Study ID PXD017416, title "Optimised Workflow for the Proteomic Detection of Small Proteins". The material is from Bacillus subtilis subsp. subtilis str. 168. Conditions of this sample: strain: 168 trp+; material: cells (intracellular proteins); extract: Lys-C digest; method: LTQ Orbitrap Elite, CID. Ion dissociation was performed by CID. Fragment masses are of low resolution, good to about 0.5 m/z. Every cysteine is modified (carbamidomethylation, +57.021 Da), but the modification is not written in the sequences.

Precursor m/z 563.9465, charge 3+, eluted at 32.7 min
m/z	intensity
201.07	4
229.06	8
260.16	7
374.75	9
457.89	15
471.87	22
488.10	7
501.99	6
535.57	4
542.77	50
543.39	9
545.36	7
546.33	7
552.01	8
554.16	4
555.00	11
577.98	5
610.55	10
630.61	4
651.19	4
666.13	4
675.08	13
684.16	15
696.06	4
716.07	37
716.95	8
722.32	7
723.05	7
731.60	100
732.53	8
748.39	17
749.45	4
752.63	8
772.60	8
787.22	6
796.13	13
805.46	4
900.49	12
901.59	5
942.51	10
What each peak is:
y2 +IK 260.16
y6 748.39
y6++ 374.75
y11++ 696.06
y12++ +L 752.63
b7 805.46
b8 +H 942.51
b8++ 471.87
b10++ +PD 577.98
b12++ +M(ox)E 716.07
b13++ +I 772.60
y6 isotope 749.45
Possible peptides:
1) GELTRTFHPDM(ox)EIK	high, 99%
Chemical formula: C73H116N20O24S
Calculated monoisotopic mass: 1688.8192 Da
Precursor mass error: -0.9 ppm
Intensity explained: 27%
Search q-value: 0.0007
Species: Bacillus subtilis
Order taken from the database: G1-E2, T4-F7, P9-D10, M11-E12